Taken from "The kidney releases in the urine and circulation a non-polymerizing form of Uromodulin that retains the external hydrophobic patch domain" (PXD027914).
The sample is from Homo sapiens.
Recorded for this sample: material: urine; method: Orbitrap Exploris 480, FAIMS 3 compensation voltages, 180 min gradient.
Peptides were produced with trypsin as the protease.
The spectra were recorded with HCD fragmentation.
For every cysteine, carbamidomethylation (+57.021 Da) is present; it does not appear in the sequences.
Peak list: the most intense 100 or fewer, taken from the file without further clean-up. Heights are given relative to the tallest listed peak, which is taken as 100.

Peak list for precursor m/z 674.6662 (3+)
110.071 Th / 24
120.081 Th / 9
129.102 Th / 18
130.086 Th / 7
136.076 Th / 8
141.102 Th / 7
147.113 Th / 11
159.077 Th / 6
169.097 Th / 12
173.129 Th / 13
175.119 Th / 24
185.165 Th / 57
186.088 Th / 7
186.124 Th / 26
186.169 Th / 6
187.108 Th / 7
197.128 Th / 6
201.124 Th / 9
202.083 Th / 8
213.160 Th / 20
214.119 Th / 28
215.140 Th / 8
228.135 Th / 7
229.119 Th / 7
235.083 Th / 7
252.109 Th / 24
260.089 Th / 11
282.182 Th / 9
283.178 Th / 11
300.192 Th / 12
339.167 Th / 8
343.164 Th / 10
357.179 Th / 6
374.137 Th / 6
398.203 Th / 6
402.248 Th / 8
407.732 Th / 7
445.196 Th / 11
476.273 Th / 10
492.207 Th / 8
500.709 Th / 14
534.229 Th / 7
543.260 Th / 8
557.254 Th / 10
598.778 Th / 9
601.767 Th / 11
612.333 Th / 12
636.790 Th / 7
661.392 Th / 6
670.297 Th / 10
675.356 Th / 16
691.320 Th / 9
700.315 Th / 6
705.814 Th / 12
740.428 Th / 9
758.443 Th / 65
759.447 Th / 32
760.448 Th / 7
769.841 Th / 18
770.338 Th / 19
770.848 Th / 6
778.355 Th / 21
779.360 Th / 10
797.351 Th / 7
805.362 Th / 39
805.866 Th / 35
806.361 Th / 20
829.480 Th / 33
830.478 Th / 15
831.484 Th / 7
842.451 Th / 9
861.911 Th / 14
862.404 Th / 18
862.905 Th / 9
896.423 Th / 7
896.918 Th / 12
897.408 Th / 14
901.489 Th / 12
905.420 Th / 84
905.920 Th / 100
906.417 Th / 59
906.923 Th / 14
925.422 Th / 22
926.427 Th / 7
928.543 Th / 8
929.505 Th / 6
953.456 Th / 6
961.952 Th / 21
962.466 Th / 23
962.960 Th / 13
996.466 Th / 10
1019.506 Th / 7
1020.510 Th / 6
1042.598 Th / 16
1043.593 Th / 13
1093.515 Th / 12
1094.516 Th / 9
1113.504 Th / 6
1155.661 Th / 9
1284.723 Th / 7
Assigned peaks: no ion series assigned
Matches: unassigned